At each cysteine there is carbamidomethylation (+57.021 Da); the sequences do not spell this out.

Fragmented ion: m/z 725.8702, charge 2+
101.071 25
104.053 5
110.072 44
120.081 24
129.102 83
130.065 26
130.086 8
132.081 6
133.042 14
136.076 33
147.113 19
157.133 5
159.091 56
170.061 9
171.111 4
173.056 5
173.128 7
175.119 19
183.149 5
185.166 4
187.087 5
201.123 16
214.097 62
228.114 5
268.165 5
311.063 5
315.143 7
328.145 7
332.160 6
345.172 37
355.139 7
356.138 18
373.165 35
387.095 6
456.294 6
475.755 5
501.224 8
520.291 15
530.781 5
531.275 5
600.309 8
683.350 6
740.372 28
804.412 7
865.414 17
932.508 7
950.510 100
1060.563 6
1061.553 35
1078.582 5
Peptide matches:
#1 WWQPLGYGGMKK (99%)
Formula: C70H99N17O15S
Theoretical neutral mass: 1449.7227 Da
Mass error: +2.1 ppm
Intensity explained: 59%
Bonds covered: 6 of 11
Taxon: Dreissena polymorpha
Observed mass: 1449.726 Da
Annotated peaks: [(101.071, "imm Q"), (104.053, "imm M"), (129.102, "y1-H2O"), (130.086, "y1-NH3"), (136.076, "imm Y"), (147.113, "y1"), (159.091, "imm W"), (171.111, "int. LG"), (268.165, "int. PLG"), (315.143, "int. WQ"), (345.172, "a2"), (373.165, "b2"), (475.755, "y9++"), (501.224, "b3"), (520.291, "y5"), (531.275, "y10-NH3++"), (683.350, "y6"), (740.372, "y7"), (950.510, "y9"), (1061.553, "y10-NH3"), (1078.582, "y10")]

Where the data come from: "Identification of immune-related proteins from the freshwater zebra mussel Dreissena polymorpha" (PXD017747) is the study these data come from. The sample comes from Dreissena polymorpha. The enzyme used for digestion was trypsin. Instrument for these spectra: Q Exactive HF.